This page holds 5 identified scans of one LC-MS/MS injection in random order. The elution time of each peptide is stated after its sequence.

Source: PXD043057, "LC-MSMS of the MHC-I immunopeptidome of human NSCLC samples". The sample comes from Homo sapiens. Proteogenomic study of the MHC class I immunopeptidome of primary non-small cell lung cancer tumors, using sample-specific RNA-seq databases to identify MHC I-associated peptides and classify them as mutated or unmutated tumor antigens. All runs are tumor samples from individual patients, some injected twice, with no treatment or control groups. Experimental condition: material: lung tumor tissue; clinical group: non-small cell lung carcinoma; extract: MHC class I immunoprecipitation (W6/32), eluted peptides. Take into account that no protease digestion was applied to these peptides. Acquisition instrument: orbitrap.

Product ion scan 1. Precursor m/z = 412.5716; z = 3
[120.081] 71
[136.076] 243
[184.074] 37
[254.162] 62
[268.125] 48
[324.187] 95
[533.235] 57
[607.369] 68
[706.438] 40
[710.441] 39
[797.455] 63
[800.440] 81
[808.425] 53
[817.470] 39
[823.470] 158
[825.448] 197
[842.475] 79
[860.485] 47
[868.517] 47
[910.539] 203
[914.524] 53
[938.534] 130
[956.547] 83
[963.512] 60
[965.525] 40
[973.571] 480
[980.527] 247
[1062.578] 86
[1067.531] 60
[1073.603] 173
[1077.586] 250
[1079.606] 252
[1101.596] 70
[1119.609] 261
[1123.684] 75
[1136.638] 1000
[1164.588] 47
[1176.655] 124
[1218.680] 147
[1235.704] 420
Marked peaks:
706.438 → y5+
1079.606 → y8+ +PFE
254.162 → b2+ +RP
842.475 → b6+
817.470 → y6-H2O+
965.525 → y7-NH3+
1062.578 → y8-NH3+
825.448 → b6-NH3+
938.534 → b7-NH3+
1101.596 → b8-NH3+
1235.704 → precursor+
120.081 → F immonium
136.076 → Y immonium
Suggested sequence: RPFERRLYV
How sure: confident
Other possibilities: none found
tR = 60.7 min

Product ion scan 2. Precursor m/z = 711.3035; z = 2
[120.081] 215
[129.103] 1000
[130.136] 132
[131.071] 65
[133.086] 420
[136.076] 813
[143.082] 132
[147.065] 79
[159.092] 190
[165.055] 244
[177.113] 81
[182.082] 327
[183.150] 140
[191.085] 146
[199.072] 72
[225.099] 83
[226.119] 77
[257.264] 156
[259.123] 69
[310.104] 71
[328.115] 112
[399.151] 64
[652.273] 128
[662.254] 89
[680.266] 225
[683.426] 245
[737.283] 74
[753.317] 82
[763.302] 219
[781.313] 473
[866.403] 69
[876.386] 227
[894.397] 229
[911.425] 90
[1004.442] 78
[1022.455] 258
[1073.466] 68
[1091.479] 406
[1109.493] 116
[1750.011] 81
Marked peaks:
182.082 → y1+ +Y
199.072 → b2+ +[Gln->pyro-Glu]-QS
328.115 → b3+ +E
399.151 → b4+ +A
680.266 → b7+ +GSH
781.313 → b8+ +T
894.397 → b9+ +L
1022.455 → b10+ +Q
1109.493 → b11+ +S
310.104 → b3-H2O+
662.254 → b7-H2O+
763.302 → b8-H2O+
876.386 → b9-H2O+
1004.442 → b10-H2O+
1091.479 → b11-H2O+
652.273 → a7+
753.317 → a8+
866.403 → a9+
225.099 → int. SH
136.076 → Y immonium
Suggested sequence: [Gln->pyro-Glu]-QSEAGSHTLQSMY
How sure: confident
Other possibilities: none found
tR = 70.0 min

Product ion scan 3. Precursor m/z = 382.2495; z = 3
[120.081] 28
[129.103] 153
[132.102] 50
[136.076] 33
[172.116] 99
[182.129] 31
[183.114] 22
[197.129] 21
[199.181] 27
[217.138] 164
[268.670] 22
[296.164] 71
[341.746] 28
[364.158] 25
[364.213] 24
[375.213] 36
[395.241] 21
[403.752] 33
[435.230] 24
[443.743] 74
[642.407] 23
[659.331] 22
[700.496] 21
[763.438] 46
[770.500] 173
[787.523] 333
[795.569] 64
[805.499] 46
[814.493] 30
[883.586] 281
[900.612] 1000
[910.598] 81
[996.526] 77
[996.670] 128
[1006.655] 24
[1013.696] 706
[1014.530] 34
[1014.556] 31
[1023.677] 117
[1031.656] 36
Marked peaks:
132.102 → y1+ +L
787.523 → y6+
900.612 → y7+ +L
1013.696 → y8+ +I
642.407 → b5+
770.500 → y6-NH3+
883.586 → y7-NH3+
996.670 → y8-NH3+
217.138 → a2+
Suggested sequence: MILKRRKSL
How sure: confident
Other possibilities: none found
tR = 29.4 min

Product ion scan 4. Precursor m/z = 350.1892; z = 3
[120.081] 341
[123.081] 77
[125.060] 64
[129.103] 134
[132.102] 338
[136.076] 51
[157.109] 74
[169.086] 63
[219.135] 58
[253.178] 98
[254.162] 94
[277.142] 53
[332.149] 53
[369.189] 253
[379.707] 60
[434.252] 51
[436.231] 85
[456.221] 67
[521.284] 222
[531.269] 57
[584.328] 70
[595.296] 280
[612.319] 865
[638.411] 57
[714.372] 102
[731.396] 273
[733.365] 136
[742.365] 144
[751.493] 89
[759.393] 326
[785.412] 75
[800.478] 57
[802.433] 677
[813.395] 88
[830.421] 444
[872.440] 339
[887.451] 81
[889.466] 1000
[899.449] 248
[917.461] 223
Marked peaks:
132.102 → y1+ +L
219.135 → y2+ +S
254.162 → b2+ +RP
369.189 → b3+ +D
456.221 → b4+ +S
612.319 → b5+ +R
759.393 → b6+ +F
917.461 → b8+ +AS
595.296 → b5-NH3+
742.365 → b6-NH3+
813.395 → b7-NH3+
899.449 → b8-H2O+
584.328 → a5+
731.396 → a6+
889.466 → a8+
120.081 → F immonium
Suggested sequence: RPDSRFASL
How sure: confident
Other possibilities: none found
tR = 59.7 min

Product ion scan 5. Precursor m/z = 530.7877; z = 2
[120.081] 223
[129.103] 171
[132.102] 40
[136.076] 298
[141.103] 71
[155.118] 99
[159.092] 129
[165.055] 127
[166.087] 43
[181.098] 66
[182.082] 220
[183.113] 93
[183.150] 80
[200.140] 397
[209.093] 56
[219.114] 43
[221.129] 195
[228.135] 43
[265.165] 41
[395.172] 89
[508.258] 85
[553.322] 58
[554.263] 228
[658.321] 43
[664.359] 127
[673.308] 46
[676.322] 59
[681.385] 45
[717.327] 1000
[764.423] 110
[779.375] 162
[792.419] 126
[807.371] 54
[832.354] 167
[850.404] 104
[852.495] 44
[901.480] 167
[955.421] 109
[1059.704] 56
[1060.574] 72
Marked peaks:
132.102 → y1+ +L
553.322 → y4+ +RQH
209.093 → b2+ +[Gln->pyro-Glu]-QP
395.172 → b3+ +W
508.258 → b4+ +L
664.359 → b5+ +R
792.419 → b6+ +Q
181.098 → a2+
764.423 → a6+
1060.574 → precursor+
159.092 → W immonium
Suggested sequence: [Gln->pyro-Glu]-QPWLRQHL
How sure: confident
Other possibilities: none found
tR = 95.6 min